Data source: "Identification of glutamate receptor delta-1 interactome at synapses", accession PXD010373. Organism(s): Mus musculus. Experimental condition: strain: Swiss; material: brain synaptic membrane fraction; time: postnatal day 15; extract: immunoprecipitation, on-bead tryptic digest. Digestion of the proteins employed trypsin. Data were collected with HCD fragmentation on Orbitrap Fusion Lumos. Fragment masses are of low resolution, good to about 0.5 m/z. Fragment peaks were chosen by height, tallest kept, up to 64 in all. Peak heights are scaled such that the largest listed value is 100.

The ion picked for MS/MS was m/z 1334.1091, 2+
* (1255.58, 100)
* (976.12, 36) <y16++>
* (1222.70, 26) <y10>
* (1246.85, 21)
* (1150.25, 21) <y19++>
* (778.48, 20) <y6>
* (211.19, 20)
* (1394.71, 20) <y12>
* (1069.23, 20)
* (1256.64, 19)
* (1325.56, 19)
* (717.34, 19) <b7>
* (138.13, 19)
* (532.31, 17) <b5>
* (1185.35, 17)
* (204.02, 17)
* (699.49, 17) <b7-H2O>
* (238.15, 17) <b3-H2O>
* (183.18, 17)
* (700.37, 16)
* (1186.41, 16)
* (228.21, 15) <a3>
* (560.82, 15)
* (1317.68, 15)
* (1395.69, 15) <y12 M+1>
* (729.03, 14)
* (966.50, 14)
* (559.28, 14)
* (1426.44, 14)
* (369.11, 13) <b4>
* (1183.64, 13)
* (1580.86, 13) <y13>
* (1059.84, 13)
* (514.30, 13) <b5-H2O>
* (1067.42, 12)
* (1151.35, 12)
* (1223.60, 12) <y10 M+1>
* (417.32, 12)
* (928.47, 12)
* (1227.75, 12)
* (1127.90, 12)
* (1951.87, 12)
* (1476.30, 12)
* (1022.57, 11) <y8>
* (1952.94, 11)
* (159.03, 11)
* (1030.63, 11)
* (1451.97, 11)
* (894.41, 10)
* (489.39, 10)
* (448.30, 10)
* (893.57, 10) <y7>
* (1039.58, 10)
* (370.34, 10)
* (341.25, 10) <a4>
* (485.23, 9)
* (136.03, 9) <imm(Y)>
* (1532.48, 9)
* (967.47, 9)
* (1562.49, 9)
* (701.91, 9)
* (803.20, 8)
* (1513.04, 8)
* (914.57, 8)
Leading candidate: GTPLYGQPSWWGDAEEDEQRAFK 99%
Chemical formula: C120H167N31O39 | Mass error: -0.0 ppm | Matched intensity: 32% | Cleavages seen: 9 of 22 | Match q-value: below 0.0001